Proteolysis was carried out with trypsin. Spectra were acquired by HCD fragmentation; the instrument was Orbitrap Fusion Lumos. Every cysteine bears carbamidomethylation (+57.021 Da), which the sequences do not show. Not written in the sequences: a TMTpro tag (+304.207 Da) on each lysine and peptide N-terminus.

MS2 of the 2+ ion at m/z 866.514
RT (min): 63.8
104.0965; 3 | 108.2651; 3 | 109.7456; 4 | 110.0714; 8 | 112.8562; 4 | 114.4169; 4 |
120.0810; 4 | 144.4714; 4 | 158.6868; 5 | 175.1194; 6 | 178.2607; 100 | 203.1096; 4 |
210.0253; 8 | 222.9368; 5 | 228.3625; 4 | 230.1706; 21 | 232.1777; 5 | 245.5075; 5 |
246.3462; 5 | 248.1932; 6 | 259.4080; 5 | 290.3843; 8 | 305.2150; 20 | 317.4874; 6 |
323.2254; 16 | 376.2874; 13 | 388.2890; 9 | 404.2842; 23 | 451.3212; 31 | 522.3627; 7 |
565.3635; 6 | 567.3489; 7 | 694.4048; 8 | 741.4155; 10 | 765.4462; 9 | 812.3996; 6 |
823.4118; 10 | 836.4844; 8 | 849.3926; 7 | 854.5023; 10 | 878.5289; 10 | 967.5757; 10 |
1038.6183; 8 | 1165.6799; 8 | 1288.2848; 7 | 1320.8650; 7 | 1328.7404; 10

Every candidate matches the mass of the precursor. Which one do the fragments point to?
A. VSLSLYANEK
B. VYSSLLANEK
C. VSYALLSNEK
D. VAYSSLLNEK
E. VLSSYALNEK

Choose B, VYSSLLANEK. The number of matched b and y ions is 7 for A, 12 for B, 5 for C, 5 for D and 7 for E.

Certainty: 99%
Fragment ions: 451.3212 [y1]; 694.4048 [y3]; 765.4462 [y4]; 878.5289 [y5]; 1165.6799 [y8]; 1328.7404 [y9]; 404.2842 [b1]; 567.3489 [b2]; 741.4155 [b4]; 854.5023 [b5]; 967.5757 [b6]; 1038.6183 [b7]; 836.4844 [b5-H2O]; 376.2874 [a1]; 305.2150 [intact tag]